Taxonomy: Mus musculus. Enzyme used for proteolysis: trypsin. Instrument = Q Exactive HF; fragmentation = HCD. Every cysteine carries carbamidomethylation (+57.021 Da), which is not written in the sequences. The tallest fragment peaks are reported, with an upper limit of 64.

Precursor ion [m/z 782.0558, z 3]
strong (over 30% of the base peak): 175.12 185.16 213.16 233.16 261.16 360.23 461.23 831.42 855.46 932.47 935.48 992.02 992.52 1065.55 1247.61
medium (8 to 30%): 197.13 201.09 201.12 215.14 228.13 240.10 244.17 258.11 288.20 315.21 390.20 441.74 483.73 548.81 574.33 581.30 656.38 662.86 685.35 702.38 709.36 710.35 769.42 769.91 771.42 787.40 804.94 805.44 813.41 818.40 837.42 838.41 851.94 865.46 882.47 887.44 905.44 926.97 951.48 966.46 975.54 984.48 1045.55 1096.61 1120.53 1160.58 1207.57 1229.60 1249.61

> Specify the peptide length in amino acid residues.
21 residues in total.

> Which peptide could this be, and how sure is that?
ENKNLQQEISDLTEQIAEGGK, probability 99%

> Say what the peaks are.
- int AEG-H2O, 240.10
- int AEG, 258.11
- y3, 261.16
- y4, 390.20
- y5, 461.23
- b8-H2O++, 483.73
- y6, 574.33
- b5-H2O, 581.30
- y7-NH3, 685.35
- y7, 702.38
- b6-H2O, 709.36
- b6-NH3, 710.35
- y8-H2O, 813.41
- y8, 831.42
- b7-H2O, 837.42
- b7-NH3, 838.41
- y9, 932.47
- b8-H2O, 966.46
- b8, 984.48
- y10, 1045.55
- y11, 1160.58
- y12-H2O, 1229.60
- y12, 1247.61

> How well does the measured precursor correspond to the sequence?
We calculate m/z 782.0591, so the error is -4.2 ppm.